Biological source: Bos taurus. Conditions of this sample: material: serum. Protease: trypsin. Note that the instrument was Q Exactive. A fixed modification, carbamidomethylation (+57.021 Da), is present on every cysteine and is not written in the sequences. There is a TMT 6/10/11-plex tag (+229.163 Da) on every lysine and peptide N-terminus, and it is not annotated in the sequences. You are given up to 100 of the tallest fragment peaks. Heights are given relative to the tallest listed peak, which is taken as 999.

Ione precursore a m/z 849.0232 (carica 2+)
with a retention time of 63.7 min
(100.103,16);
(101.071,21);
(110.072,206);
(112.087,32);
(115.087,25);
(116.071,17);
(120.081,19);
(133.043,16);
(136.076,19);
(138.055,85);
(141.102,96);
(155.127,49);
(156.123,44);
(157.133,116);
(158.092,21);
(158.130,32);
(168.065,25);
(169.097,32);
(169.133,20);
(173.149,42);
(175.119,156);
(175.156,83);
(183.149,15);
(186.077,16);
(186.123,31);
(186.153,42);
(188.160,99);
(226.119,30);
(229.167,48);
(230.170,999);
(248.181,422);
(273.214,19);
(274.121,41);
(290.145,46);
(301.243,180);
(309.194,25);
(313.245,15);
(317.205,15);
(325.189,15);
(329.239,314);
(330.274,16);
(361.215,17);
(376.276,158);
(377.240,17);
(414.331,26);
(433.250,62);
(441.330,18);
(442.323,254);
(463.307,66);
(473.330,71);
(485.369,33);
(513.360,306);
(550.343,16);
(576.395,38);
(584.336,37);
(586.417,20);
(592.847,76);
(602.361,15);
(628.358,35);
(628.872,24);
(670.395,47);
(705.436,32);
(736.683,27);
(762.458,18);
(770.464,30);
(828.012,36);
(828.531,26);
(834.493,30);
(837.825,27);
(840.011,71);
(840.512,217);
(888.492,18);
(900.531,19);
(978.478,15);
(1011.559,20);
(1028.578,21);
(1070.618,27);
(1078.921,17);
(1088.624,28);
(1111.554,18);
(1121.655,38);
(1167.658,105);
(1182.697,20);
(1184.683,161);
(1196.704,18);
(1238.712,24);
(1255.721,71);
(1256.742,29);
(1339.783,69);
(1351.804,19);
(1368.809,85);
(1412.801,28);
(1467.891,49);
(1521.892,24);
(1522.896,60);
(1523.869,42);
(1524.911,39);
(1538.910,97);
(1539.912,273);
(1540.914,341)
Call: VLAPPREELSK 99%
Mods: only the fixed ones
Precursor mass error: +1.7 ppm
Explained intensity: 46%
Neutral mass: 1696.032 Da
Residues the ladder does not order: P4-E7
Assignments:
mz,ion
376.276,y1
463.307,y2
576.395,y3
705.436,y4
1184.683,y8
592.847,y8^2
1255.721,y9
628.358,y9^2
1368.809,y10
329.239,b1
442.323,b2
513.360,b3
1121.655,b8
1167.658,y8-17
584.336,y8-17^2
301.243,a1
414.331,a2
485.369,a3
840.011,parent-18^2
840.512,parent-17^2
112.087,imm(R-17)
230.170,tag ion